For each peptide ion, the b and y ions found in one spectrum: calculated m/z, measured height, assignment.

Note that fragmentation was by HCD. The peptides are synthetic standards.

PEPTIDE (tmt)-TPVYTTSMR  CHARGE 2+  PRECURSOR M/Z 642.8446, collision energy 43
175.1190=100 <y1>
306.1594=9 <y2>
331.2179=62 <b1>
393.1915=11 <y3>
428.2707=3 <b2>
494.2391=10 <y4>
527.3391=48 <b3>
595.2868=12 <y5>
690.4024=26 <b4>
758.3502=20 <y6>
791.4501=9 <b5>
857.4186=9 <y7>
954.4713=45 <y8>

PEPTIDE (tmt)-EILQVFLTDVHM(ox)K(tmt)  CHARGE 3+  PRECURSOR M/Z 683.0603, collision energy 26
330.6887=81 <y3^2>
359.2128=5 <b1>
376.2757=37 <y1>
380.2229=100 <y4^2>
437.7363=21 <y5^2>
472.2969=7 <b2>
488.2602=27 <y6^2>
523.3112=53 <y2>
544.8022=13 <y7^2>
585.3809=7 <b3>
618.3364=12 <y8^2>
660.3701=79 <y3>
667.8706=5 <y9^2>
713.4395=30 <b4>
731.8999=3 <y10^2>
759.4385=12 <y4>
762.9348=61 <b11^2>
788.4420=5 <y11^2>
812.5079=57 <b5>
836.4525=33 <b12^2>
844.9840=7 <y12^2>
874.4654=21 <y5>
959.5764=36 <b6>
975.5131=22 <y6>
1072.6604=18 <b7>
1088.5972=9 <y7>
1173.7081=8 <b8>
1235.6655=4 <y8>
1288.7350=45 <b9>
1387.8035=23 <b10>

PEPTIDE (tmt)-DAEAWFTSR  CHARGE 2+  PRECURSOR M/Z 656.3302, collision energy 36
175.1190=52 <y1>
262.1510=9 <y2>
345.1971=88 <b1>
363.1987=8 <y3>
416.2343=15 <b2>
510.2671=7 <y4>
545.2769=55 <b3>
616.3140=100 <b4>
696.3464=20 <y5>
767.3835=44 <y6>
802.3933=98 <b5>
896.4261=16 <y7>
949.4617=46 <b6>
967.4632=77 <y8>
1050.5094=7 <b7>
1137.5414=6 <b8>

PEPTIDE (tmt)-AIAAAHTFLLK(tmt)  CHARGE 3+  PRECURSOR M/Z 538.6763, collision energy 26
376.2757=42 <y1>
382.7345=63 <b6^2>
414.2914=1 <b2>
425.7836=2 <y5^2>
433.2583=100 <b7^2>
489.3598=70 <y2>
494.3131=12 <y6^2>
506.7925=49 <b8^2>
529.8316=1 <y7^2>
556.3656=9 <b4>
563.3345=64 <b9^2>
602.4438=56 <y3>
619.8766=19 <b10^2>
627.4027=53 <b5>
749.5123=61 <y4>
764.4617=8 <b6>
850.5599=41 <y5>

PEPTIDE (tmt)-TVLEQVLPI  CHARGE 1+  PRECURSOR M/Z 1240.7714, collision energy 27
331.2179=2 <b1>
430.2863=4 <b2>
543.3704=7 <b3>
672.4130=11 <b4>
800.4716=23 <b5>
899.5400=56 <b6>
1012.6240=100 <b7>
1109.6768=1 <b8>

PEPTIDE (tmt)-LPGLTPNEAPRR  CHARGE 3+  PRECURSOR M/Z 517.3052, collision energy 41
175.1190=57 <y1>
214.6400=6 <y3^2>
250.1586=22 <y4^2>
314.6799=3 <y5^2>
331.2201=1 <y2>
343.2543=100 <b1>
371.7014=4 <y6^2>
420.2278=30 <y7^2>
428.2728=12 <y3>
440.3070=5 <b2>
470.7516=6 <y8^2>
497.3285=75 <b3>
499.3099=11 <y4>
527.2936=1 <y9^2>
555.8044=5 <y10^2>
604.3307=37 <y11^2>
610.4125=45 <b4>
628.3525=5 <y5>
688.3984=2 <b11^2>
711.4603=19 <b5>
742.3954=7 <y6>
808.5130=5 <b6>
839.4482=24 <y7>
922.5559=1 <b7>
940.4959=3 <y8>
1053.5800=2 <y9>
1110.6014=2 <y10>
1207.6542=2 <y11>

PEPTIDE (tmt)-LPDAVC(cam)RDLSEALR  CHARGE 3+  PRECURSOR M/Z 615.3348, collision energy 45
175.1190=100 <y1>
288.2030=7 <y2>
343.2543=85 <b1>
359.2401=23 <y3>
440.3070=3 <b2>
480.2671=2 <y8^2>
488.2827=6 <y4>
555.3340=69 <b3>
575.3148=20 <y5>
578.8027=8 <b8^2>
626.3711=36 <b4>
635.3448=2 <b9^2>
645.3351=21 <y11^2>
678.8608=4 <b10^2>
688.3988=32 <y6>
725.4395=13 <b5>
743.3821=14 <b11^2>
751.3750=8 <y13^2>
803.4258=21 <y7>
885.4702=2 <b6>
1485.7568=3 <b11>

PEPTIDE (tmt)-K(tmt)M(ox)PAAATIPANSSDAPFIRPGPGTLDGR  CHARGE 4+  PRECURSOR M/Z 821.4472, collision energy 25
232.1404=25 <y2>
629.8833=38 <b8^2>
727.3992=50 <y14^2>
805.4471=100 <b19^3>
915.4952=38 <b14^2>
1013.0110=38 <y20^2>
1017.8828=25 <b26^3>

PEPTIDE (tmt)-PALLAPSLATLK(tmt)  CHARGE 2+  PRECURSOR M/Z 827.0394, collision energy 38
327.2230=3 <b1>
376.2757=57 <y1>
398.2601=76 <b2>
489.3598=22 <y2>
511.3441=100 <b3>
590.4075=26 <y3>
624.4282=86 <b4>
661.4446=16 <y4>
695.4653=72 <b5>
774.5287=6 <y5>
861.5607=7 <y6>
879.5501=5 <b7>
958.6135=59 <y7>
992.6342=4 <b8>
1029.6505=24 <y8>
1063.6713=4 <b9>
1142.7346=11 <y9>
1164.7190=3 <b10>
1255.8187=4 <y10>
1277.8031=1 <b11>
1326.8558=2 <y11>